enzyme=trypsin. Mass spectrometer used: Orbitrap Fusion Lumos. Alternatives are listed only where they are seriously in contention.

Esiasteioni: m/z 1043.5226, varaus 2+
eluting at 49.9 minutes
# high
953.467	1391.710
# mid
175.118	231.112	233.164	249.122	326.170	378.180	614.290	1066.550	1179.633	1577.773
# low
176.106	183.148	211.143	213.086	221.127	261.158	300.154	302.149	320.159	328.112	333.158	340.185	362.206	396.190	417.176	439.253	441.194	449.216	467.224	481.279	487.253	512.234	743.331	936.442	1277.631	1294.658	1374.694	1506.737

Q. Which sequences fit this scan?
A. FTFIADPDLLPIEFYER - 99%

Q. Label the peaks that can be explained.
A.
- 1391.710: y11
- 953.467: y7
- 378.180: b3-H2O
- 1179.633: y9
- 231.112: b2-H2O
- 233.164: FI-CO internal
- 249.122: b2
- 614.290: y4
- 1066.550: y8
- 326.170: PDL internal
- 1577.773: y13
- 175.118: y1
- 221.127: a2
- 1506.737: y12
- 213.086: DP internal
- 340.185: PIE internal
- 261.158: FI internal
- 936.442: y7-NH3
- 396.190: b3
- 487.253: PIEF internal
- 467.224: y3
- 1294.658: y10
- 362.206: TFI internal
- 183.148: LP-CO internal
- 1374.694: y11-NH3
- 300.154: IAD internal
- 328.112: DPD internal
- 743.331: y5
- 439.253: PDLL internal
- 211.143: LP internal
- 449.216: y3-H2O
- 441.194: DPDL internal
- 1277.631: y10-NH3